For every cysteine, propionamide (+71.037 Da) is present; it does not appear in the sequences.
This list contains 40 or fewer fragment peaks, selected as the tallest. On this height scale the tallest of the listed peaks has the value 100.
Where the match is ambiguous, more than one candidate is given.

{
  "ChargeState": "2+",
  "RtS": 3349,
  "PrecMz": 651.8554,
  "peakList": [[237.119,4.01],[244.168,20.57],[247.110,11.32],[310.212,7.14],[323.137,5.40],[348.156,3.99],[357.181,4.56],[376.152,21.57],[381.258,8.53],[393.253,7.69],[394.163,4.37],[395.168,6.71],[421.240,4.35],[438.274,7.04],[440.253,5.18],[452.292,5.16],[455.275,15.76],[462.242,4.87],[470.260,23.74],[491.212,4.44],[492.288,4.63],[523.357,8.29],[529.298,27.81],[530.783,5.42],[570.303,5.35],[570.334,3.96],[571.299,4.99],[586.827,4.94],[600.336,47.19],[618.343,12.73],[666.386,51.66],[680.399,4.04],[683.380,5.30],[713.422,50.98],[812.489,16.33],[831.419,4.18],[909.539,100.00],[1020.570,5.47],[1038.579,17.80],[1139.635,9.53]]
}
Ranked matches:
1) YTEPVIAGLDPK | 0.99
Molecular formula: C60H95N13O19
Precursor error: +7.3 ppm
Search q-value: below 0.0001
Protein match: Proteasome subunit beta type-3 (PSMB3, P49720)
Residues: 104-115
Taxon: Homo sapiens
Observed mass: 1301.696 Da
Stretches of unproven order: L9-D10, P11-K12
Peaks accounted for: [(237.119, "a2"), (244.168, "y2"), (247.110, "b2-18"), (310.212, "int(PVI)"), (376.152, "b3-18"), (394.163, "b3"), (438.274, "int(PVIAG)"), (455.275, "y9(2+)"), (491.212, "b4"), (529.298, "y5"), (600.336, "y6"), (713.422, "y7"), (812.489, "y8"), (831.419, "b8"), (909.539, "y9"), (1020.570, "y10-18"), (1038.579, "y10"), (1139.635, "y11")]

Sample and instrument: The sample derives from Homo sapiens. Sample details: material: cerebral cortex; clinical group: chronic traumatic encephalopathy; extract: sarkosyl-insoluble fraction. For digestion, trypsin was used. Recorded on timsTOF Pro.